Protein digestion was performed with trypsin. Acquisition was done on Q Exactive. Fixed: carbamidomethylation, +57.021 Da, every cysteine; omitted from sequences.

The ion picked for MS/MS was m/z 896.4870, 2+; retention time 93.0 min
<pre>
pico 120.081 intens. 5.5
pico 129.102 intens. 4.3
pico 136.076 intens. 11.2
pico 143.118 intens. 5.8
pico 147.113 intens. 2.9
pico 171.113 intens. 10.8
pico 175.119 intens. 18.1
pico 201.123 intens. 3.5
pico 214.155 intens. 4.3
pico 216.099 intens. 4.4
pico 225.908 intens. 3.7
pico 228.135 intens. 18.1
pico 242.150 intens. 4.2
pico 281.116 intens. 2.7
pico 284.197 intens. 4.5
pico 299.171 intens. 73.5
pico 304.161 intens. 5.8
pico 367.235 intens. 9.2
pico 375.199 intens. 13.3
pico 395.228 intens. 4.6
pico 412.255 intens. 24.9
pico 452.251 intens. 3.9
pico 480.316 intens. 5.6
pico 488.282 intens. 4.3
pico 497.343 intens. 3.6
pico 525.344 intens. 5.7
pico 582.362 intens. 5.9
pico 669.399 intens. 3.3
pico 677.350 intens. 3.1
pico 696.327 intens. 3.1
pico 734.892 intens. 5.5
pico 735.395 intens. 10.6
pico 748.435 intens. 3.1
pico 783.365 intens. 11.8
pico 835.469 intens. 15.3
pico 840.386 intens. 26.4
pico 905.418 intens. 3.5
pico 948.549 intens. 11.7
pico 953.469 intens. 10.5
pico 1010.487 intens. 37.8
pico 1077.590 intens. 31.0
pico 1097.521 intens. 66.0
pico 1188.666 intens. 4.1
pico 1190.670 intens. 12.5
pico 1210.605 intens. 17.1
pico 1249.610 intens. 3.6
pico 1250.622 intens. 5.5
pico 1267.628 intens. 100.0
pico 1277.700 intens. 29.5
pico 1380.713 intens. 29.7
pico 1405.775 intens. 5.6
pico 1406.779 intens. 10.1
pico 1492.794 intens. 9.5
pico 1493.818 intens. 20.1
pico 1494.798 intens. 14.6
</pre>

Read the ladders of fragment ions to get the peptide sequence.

The precursor ion at m/z 896.4870 carries charge 2+, so its neutral mass is 1790.959 Da.

Take water plus a proton (19.018) as the start and read the y series from the C-terminus:
y1 175.119: +156.101 = R
y2 304.161: +129.042 = E
y 696.327: +392.166 = an unread stretch
y 783.365: +87.038 = S
y 840.386: +57.021 = G
y 953.469: +113.083 = L/I
y 1010.487: +57.018 = G
y 1097.521: +87.034 = S
y 1210.605: +113.084 = L/I
y 1267.628: +57.023 = G
y 1380.713: +113.085 = L/I
Going from the last y ion to the whole peptide (MH+): 411.25 = an unread stretch

Beginning at a proton (1.007), read the b ions from the N-terminus:
b2 171.113: +170.106 = tentatively A + V, or G + L/I, order unknown
b3 299.171: +128.058 = Q
b4 412.255: +113.084 = L/I
b5 525.344: +113.089 = L/I
b6 582.362: +57.018 = G

These steps get as far as (170.106 Da)QLLGLSGLGS(392.166 Da)ER, leaving the gaps open. Any L could be I.

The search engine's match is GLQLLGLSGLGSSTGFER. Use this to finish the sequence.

GL weighs 170.106, for the gap of 170.106.
STGF weighs 392.170, for the gap of 392.166.
Calculated mass 1790.953 Da; observed 1790.959 Da.

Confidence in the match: almost certain, 99%
Interpreted peaks: {"F immonium": 120.08, "a2": 143.12, "b2": 171.11, "y1": 175.12, "LS internal": 201.12, "LQ-CO internal": 214.16, "GLG internal": 228.14, "LQ internal": 242.15, "LLG internal": 284.20, "b3": 299.17, "y2": 304.16, "b4-NH3": 395.23, "b4": 412.26, "a5": 497.34, "b5": 525.34, "b6": 582.36, "y6": 696.33, "y7": 783.37, "y8": 840.39, "y9": 953.47, "y10": 1010.49, "y11": 1097.52, "y12": 1210.61, "y13-H2O": 1249.61, "y13-H2O isotope": 1250.62, "y13": 1267.63, "y14": 1380.71}